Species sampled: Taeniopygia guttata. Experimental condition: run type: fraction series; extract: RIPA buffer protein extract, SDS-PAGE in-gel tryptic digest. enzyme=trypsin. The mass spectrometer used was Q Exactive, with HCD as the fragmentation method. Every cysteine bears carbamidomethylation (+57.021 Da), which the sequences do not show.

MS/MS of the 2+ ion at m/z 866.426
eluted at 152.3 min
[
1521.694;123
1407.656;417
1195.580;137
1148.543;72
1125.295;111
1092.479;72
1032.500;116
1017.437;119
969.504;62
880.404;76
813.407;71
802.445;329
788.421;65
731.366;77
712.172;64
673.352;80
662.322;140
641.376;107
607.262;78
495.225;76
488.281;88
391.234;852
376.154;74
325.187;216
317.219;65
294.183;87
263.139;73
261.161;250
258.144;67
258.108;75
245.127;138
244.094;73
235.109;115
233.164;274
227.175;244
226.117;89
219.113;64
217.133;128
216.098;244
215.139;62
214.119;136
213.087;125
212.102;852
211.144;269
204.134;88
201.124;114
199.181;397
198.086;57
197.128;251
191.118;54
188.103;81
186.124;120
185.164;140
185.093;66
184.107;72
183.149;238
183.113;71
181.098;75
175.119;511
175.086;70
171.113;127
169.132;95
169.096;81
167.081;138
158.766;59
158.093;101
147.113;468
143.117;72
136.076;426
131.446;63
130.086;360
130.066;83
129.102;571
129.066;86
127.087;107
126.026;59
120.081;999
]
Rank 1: IPNPDYFEDLHPFK
Estimated probability: 0.99
Formula: C83H114N18O23
Theoretical neutral mass: 1730.8304 Da
Bonds covered: 7 of 13
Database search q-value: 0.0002
From protein: Calmegin (CLGN, A0A674H5G8)
Protein positions: 928-941
Organism: Taeniopygia guttata
Measured neutral mass: 1730.837 Da
Peak assignments: {"y1": 147.11, "y2": 294.18, "y3": 391.23, "y5": 641.38, "y9": 1195.58, "y11": 1407.66, "y12": 1521.69, "b2": 211.14, "b3": 325.19, "y1-H2O": 129.10, "y1-NH3": 130.09, "a2": 183.15, "imm F": 120.08, "imm Y": 136.08}